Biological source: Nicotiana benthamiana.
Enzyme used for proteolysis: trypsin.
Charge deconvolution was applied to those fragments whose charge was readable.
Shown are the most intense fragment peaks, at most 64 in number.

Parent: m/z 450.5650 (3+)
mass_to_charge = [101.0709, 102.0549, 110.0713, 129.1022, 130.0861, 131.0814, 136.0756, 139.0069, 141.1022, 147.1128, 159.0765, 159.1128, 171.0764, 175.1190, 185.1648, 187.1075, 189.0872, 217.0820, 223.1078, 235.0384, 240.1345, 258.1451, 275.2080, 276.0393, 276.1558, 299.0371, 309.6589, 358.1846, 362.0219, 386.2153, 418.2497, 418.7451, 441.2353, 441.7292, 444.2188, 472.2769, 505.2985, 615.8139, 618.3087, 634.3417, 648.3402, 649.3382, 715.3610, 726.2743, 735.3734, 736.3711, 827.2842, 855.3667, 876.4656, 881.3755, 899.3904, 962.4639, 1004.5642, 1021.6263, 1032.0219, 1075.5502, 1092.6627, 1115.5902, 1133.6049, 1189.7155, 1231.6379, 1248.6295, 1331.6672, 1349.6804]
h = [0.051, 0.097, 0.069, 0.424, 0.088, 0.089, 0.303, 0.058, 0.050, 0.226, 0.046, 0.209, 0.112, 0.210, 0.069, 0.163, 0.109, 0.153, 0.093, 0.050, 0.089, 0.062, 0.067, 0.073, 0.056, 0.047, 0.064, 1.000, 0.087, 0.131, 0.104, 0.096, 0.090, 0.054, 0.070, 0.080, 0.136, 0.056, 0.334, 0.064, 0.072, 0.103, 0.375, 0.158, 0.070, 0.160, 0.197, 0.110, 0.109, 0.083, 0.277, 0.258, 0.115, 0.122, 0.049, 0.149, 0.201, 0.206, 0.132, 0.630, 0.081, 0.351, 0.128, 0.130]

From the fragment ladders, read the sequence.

With m/z 450.5650 and charge 3+, the precursor has a neutral mass of 1348.673 Da.

y series | from C-terminus | start H2O + H+ (19.018):
y1 147.1128: +128.0950 = K
y2 275.2080: +128.0952 = K
y4 505.2985: +230.0905 = a gap that could be E + T, or M + V
y5 634.3417: +129.0432 = E
y7 876.4656: +242.1239 = a gap that could be E + L/I, or K + N
y8 1004.5642: +128.0986 = K
y9 1133.6049: +129.0407 = E
y10 1248.6295: +115.0246 = D
The whole peptide (MH+) lies 101.05 above the last y ion, matching T

Combined: TDEK[gap 242.1239]E[gap 230.0905]KK. These steps give only the mass of each gap.

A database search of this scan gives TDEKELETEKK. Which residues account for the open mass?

The gap of 242.1239 is EL, calculated 242.127.
The gap of 230.0905 is TE, calculated 230.090.
Its calculated mass is 1348.672 Da, and the precursor gives 1348.673.

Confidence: 99%
Labelled peaks: 102.0549 (immonium E), 129.1022 (y1-H2O), 130.0861 (y1-NH3), 147.1128 (y1), 189.0872 (a2), 217.0820 (b2), 275.2080 (y2), 505.2985 (y4), 615.8139 (y10-H2O^2+), 634.3417 (y5), 876.4656 (y7), 1004.5642 (y8), 1115.5902 (y9-H2O), 1133.6049 (y9), 1248.6295 (y10), 1349.6804 (prec)